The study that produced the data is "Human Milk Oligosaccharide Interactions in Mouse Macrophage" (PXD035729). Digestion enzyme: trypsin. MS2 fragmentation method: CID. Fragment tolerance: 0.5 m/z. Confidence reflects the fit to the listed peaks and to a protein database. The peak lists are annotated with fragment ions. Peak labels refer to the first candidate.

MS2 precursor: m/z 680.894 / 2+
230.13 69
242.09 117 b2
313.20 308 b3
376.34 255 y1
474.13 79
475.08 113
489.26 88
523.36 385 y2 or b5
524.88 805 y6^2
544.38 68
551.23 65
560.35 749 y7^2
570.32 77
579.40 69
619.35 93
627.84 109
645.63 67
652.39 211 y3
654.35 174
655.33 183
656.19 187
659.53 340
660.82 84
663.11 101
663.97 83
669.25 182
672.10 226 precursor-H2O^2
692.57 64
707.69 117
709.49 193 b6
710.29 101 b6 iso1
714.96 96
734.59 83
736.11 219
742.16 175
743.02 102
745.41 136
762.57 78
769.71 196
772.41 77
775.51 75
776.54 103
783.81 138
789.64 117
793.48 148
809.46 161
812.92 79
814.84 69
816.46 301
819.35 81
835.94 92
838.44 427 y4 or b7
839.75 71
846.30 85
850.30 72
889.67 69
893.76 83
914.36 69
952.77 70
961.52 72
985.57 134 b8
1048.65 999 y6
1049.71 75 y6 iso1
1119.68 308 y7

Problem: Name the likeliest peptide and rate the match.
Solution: LQAPIWEFK[+229.1629] [99%]

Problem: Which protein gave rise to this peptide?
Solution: Bis(monoacylglycero)phosphate synthase CLN5 (Cln5, Q3UMW8), residues 80 to 88.

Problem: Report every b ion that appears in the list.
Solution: b2, b3, b6 and b8.

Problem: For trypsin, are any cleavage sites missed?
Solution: The peptide contains none.

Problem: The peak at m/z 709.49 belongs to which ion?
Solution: Peak m/z 709.49 -> b6: the first 6 residues (LQAPIW), charge 1+.